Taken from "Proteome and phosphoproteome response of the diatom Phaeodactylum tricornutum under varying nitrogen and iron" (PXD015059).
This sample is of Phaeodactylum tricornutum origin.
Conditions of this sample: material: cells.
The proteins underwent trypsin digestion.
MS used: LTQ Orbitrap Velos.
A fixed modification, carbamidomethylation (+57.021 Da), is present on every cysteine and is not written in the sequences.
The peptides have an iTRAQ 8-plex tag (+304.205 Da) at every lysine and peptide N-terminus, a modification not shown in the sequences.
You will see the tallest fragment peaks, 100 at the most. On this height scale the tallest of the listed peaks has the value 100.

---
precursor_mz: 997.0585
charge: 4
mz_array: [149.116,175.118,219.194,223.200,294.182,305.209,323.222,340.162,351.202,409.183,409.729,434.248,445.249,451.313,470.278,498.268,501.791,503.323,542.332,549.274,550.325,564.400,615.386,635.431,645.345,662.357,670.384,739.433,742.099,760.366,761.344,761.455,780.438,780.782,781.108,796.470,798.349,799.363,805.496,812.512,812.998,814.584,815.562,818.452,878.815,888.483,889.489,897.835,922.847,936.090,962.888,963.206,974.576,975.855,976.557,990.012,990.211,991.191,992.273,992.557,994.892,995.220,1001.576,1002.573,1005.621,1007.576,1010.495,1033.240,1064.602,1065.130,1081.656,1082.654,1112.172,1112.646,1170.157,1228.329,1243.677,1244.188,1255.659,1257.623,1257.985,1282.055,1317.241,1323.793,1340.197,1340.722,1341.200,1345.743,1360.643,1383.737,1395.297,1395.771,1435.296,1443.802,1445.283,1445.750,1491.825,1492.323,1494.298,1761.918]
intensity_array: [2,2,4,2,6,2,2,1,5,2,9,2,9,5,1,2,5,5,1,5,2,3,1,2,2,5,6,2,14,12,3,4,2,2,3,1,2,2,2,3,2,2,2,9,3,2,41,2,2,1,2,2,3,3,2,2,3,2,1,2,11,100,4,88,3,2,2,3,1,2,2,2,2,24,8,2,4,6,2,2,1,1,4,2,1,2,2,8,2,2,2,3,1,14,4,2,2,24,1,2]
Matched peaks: 175.118 is y_1 +R; 1005.621 is y_6; 503.323 is y_6^2; 812.512 is y_9^2 +KAD; 1007.576 is y_13^2; 1112.646 is y_15^2 +PL; 742.099 is y_15^3; 1170.157 is y_16^2 +D; 780.438 is y_16^3; 1243.677 is y_17^2 +F; 1317.241 is y_18^2 +F; 1345.743 is y_19^2 +G; 1395.297 is y_20^2 +V; 1443.802 is y_21^2 +P; 962.888 is y_21^3; 1492.323 is y_22^2 +P; 995.220 is y_22^3; 434.248 is b_1 +E; 549.274 is b_2 +D; 662.357 is b_3 +L; 818.452 is b_5 +VG; 889.489 is b_6 +A; 1002.573 is b_7 +I; 1761.918 is b_14; 1435.296 is y_21-17^2; 974.576 is a_7; 992.557 is p-18^4; 294.182 is int(PPV); 351.202 is int(PPVG); 498.268 is int(PPVGF); 305.209 is intact tag; 1244.188 is y_17^2 isotope
Top candidate: EDLVGAIPPVGFFDPLGFADKADSPTLKR
ID confidence: near certain, 99%
Modifications: only the fixed ones; Molecular formula: C163[13C]21H290N43[15N]3O51; Precursor mass error: -2.0 ppm; Bond coverage: 17 of 28; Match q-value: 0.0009; Protein match: Uncharacterized protein (PTTT1_LOCUS39300, A0A8J9SEX7); Position in protein: 2-30; Observed mass: 3984.205 Da; Order taken from the database: V4-G5, P15-L16, G17-D20, K21-D23, S24-K28